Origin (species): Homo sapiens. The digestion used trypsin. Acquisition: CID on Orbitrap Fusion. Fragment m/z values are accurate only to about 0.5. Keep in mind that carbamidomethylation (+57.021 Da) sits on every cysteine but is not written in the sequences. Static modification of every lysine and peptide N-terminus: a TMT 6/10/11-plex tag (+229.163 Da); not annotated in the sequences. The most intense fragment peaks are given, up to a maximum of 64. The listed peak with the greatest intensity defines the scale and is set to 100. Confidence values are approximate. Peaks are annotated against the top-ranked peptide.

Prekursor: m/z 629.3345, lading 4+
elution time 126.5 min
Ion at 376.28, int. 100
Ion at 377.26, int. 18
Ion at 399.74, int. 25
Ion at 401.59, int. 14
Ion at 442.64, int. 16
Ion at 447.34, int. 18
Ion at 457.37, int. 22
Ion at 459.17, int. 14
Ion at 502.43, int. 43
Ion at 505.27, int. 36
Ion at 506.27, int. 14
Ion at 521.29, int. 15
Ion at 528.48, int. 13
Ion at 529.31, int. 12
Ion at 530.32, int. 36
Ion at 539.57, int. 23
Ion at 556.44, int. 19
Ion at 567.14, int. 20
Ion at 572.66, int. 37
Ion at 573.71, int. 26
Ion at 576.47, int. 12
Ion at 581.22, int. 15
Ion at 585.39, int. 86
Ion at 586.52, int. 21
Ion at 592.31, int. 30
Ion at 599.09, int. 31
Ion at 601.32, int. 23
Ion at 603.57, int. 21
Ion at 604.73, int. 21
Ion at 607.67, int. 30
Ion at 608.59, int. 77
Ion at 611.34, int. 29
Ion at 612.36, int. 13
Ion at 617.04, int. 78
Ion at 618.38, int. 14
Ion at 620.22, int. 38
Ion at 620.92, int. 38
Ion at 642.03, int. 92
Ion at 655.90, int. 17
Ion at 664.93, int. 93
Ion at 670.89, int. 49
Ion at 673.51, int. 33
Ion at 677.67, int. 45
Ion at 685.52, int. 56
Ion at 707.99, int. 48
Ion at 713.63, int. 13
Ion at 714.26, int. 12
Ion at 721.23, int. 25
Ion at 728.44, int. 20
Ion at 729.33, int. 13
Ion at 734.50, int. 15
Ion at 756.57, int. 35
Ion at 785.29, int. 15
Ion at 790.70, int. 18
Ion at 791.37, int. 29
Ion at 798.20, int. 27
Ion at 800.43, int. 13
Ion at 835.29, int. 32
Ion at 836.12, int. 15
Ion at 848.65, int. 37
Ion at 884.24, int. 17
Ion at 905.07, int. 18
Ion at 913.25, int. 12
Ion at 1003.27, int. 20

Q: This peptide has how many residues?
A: 18 residues in total.

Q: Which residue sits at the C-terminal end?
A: Lysine, written K.

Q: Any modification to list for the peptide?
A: No, none to report.

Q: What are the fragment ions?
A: y1 +K = 376.28, y2 +E = 505.27, y3 +S = 592.31, y9++ = 617.04, y10++ +L = 673.51, b2 +ND = 459.17, b3 +P = 556.44, b9++ = 642.03, b10++ +A = 677.67, b11++ +N = 734.50, b13++ +LD = 848.65, b14++ +L = 905.07, y1 isotope = 377.26, y2 isotope = 506.27

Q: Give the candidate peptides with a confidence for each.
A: NDPELDQQLANLDLNSEK
Estimated probability: 99%